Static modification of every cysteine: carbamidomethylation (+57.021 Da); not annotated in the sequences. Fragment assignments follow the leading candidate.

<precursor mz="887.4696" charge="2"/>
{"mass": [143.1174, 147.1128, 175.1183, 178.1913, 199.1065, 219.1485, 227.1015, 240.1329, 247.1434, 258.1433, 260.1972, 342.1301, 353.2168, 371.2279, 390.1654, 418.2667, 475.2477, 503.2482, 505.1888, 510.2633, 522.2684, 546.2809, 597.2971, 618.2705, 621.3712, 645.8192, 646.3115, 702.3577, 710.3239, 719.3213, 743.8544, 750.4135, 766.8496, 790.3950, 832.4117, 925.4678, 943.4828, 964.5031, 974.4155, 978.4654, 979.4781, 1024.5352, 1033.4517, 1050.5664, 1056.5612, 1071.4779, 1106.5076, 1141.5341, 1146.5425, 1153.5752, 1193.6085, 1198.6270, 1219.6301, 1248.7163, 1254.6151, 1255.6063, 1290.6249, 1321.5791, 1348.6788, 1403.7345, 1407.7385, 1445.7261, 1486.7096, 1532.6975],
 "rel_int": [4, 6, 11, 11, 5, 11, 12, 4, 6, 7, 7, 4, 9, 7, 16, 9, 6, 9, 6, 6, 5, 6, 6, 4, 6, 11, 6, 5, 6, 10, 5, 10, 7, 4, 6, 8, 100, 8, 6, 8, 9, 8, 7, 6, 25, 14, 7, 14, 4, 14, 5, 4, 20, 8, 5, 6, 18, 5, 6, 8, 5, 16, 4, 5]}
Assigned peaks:
a2: 143.1174
y1: 147.1128
b3-H2O: 240.1329
b3: 258.1433
y2: 260.1972
b4-H2O: 353.2168
b4: 371.2279
y4: 418.2667
b6: 621.3712
y11++: 645.8192
y12++: 702.3577
b7: 750.4135
y8: 925.4678
b9: 964.5031
y9: 1024.5352
y10: 1153.5752
b11: 1193.6085
y11: 1290.6249
y12: 1403.7345
Top hit: GISLLHEVDTQYSALK
How sure: 99%
Chemical formula: C79H128N20O26
Error: -3.5 ppm
Intensity explained: 25%
Backbone bonds with an ion: 11 of 15
From protein: Cerebellar degeneration-related protein 2 (CDR2, Q01850)
Position in protein: 342-357
Organism: Homo sapiens
Precursor neutral mass: 1772.925 Da
Likely also present: ITDPEYLPSEQDVLR (2+), giving y1 175.1183, b6 719.3213, b7 832.4117, y8 943.4828, y9 1056.5612, y10 1219.6301, y11 1348.6788, y12 1445.7261

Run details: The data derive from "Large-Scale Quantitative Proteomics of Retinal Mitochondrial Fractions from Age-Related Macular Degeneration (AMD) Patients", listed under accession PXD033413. Sample source (organism): Homo sapiens. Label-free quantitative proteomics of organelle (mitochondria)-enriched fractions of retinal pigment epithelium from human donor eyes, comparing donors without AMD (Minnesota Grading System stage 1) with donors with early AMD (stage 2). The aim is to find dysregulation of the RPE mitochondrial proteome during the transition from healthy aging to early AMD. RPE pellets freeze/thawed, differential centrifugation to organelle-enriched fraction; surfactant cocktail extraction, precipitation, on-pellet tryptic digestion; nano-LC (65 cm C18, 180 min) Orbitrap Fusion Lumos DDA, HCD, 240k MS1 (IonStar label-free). The sample: material: retinal pigment epithelium, organelle-enriched fraction; clinical group: early AMD (Minnesota Grading System stage 2). The protease here was trypsin. The mass spectrometer was Orbitrap Fusion Lumos.